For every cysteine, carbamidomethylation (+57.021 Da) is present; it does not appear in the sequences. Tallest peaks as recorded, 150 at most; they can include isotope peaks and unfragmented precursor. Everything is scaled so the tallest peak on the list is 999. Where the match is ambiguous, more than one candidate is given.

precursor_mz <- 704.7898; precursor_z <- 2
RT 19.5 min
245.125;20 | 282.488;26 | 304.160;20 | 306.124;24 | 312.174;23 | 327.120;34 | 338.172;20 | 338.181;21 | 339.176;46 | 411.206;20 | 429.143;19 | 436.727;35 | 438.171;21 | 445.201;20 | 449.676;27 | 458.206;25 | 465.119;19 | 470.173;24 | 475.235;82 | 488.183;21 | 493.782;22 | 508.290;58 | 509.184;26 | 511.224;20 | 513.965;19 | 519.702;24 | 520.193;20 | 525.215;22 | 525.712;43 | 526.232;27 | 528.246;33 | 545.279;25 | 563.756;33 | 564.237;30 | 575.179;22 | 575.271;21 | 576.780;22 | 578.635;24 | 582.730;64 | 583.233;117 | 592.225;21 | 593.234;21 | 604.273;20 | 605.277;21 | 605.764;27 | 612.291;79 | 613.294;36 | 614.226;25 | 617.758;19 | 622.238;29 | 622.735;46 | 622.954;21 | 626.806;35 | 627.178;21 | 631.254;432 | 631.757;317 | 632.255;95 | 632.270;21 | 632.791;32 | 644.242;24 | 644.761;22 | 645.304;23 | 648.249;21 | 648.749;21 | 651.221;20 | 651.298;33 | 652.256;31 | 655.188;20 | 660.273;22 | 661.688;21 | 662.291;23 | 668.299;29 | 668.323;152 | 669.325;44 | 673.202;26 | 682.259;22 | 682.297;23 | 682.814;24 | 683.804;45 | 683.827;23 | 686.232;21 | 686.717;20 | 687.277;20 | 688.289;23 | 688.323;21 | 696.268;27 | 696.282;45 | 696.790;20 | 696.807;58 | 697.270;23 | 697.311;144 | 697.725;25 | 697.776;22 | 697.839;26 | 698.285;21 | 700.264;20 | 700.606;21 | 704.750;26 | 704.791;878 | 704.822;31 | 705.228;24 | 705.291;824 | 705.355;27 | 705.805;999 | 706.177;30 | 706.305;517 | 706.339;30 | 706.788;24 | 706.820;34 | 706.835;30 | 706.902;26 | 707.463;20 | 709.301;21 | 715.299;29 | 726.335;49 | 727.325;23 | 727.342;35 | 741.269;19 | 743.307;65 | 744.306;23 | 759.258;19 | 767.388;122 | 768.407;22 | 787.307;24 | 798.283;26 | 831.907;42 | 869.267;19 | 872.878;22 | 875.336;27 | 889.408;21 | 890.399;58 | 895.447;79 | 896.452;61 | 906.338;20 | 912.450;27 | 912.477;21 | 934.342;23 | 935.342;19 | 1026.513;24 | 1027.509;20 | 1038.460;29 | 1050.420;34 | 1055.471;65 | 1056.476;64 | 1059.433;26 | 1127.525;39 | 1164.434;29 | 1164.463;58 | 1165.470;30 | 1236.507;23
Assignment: FPDCYNHHYR (almost certain, 99%)
Monoisotopic mass: 1407.5779 Da
Precursor mass error: -9.1 ppm
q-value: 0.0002
Measured neutral mass: 1407.565 Da
Explained peaks: b_2 245.125, y_2 338.181, y_6++ 445.201, y_3-NH3 458.206, y_3 475.235, y_7++ 525.215, y_8++ 582.730, y_4 612.291, y_4 13C 613.294, y_9-H2O++ 622.238, y_9-NH3++ 622.735, y_9++ 631.254, y_9++ 13C 631.757, y_9++ 13C2 632.255, prec-NH3++ 696.282, prec-NH3++ 13C 696.790, prec++ 704.791, prec++ 13C 705.291, y_5-NH3 709.301, y_5 726.335, y_5 13C 727.342, y_6 889.408, b_7 934.342, b_7 13C 935.342, y_8 1164.463, y_8 13C 1165.470

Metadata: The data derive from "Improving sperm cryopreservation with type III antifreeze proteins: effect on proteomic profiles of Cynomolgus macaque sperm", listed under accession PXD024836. Conditions of this sample: organism: Macaca fascicularis; material: sperm. Proteins were digested with trypsin. The instrument in this experiment was timsTOF Pro.